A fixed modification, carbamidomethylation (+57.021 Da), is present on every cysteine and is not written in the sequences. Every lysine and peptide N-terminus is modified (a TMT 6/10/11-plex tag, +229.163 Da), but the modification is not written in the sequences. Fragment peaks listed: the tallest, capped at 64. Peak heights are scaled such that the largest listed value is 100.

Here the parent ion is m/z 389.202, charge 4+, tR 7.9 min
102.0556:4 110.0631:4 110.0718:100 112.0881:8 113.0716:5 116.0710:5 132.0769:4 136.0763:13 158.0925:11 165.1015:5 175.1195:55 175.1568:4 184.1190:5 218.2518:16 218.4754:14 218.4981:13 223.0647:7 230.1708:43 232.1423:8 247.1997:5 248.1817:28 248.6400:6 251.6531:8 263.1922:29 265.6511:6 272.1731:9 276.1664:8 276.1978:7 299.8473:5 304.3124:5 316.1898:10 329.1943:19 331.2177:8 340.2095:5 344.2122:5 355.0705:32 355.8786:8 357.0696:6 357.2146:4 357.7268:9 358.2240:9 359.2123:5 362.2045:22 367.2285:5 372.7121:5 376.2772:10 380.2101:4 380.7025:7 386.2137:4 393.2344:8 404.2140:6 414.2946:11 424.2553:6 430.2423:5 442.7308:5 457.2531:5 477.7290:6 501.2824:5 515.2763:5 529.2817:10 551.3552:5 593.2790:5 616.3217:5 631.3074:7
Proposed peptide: HGVHM[+15.9949]M[+15.9949]VATPGR
Assignment confidence: 99%
Competing matches: n/a
Formula: C62[13C]4H109N20[15N]O18S2; Share of listed intensity explained: 40%; From protein: Probable ATP-dependent RNA helicase DDX41 (Ddx41, A6KAR2); Location: 312-323; Observed mass: 1552.779 Da
Fragment annotation:
102.0556 4 n/a
110.0631 4 n/a
110.0718 100 immonium H
112.0881 8 immonium R-NH3
113.0716 5 n/a
116.0710 5 n/a
132.0769 4 n/a
136.0763 13 n/a
158.0925 11 y(1)-NH3
165.1015 5 y(3)++
175.1195 55 y(1)
175.1568 4 n/a
184.1190 5 b(1)++
218.2518 16 n/a
218.4754 14 n/a
218.4981 13 n/a
223.0647 7 n/a
230.1708 43 cleaved tag
232.1423 8 y(2)
247.1997 5 n/a
248.1817 28 n/a
248.6400 6 n/a
251.6531 8 n/a
263.1922 29 n/a
265.6511 6 n/a
272.1731 9 n/a
276.1664 8 n/a
276.1978 7 n/a
299.8473 5 n/a
304.3124 5 n/a
316.1898 10 n/a
329.1943 19 y(3)
331.2177 8 n/a
340.2095 5 n/a
344.2122 5 n/a
355.0705 32 n/a
355.8786 8 n/a
357.0696 6 n/a
357.2146 4 n/a
357.7268 9 n/a
358.2240 9 n/a
359.2123 5 n/a
362.2045 22 n/a
367.2285 5 b(1)
372.7121 5 n/a
376.2772 10 n/a
380.2101 4 n/a
380.7025 7 n/a
386.2137 4 n/a
393.2344 8 n/a
404.2140 6 b(5)++
414.2946 11 n/a
424.2553 6 b(2)
430.2423 5 y(4)
442.7308 5 n/a
457.2531 5 n/a
477.7290 6 b(6)++
501.2824 5 y(5)
515.2763 5 n/a
529.2817 10 n/a
551.3552 5 n/a
593.2790 5 n/a
616.3217 5 n/a
631.3074 7 n/a

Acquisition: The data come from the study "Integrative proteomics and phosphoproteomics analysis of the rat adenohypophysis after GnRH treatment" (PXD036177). Sample origin: Rattus norvegicus. Experimental condition: material: adenohypophysis; multiplexed conditions: negative control and GnRH (gonadorelin) treated. Peptides were generated by digestion with trypsin. Instrument: Q Exactive HF; fragmentation: HCD.